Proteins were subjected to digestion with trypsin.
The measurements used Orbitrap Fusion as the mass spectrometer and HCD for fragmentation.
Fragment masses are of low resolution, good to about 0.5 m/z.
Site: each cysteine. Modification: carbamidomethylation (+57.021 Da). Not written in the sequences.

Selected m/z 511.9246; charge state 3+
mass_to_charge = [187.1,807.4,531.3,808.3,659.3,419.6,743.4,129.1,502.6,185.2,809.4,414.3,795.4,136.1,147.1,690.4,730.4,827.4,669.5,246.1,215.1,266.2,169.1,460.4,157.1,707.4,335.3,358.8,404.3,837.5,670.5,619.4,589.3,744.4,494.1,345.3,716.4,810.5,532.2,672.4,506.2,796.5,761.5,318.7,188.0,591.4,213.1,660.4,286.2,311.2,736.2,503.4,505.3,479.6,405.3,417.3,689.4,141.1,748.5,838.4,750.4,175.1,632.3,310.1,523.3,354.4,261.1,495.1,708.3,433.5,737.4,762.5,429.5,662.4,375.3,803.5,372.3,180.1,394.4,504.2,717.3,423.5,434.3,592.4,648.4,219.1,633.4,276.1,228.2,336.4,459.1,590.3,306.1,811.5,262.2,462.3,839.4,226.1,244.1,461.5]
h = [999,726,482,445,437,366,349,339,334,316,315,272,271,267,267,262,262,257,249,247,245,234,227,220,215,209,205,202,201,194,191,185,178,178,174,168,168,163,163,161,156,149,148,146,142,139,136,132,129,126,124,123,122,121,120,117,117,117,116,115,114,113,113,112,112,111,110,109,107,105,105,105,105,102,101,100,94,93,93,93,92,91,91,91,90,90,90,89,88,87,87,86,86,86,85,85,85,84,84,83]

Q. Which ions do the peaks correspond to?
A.
ion	m/z
y1 +R	175.1
y4 +PMQ	531.3
y6 +GA	659.3
y7 +A	730.4
y8 +P	827.4
y8²⁺	414.3
b4	523.3
b6 +LA	707.4
b10²⁺	502.6
y4 isotope	532.2
y6 isotope	660.4
b6 isotope	708.3

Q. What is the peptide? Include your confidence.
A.
1) QQEHLAPAGAPMQR	99%

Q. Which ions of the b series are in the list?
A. b4, b6 and b10.

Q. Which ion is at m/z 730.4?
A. Identity of m/z 730.4: y7 - the last 7 residues (AGAPMQR), charge 1+.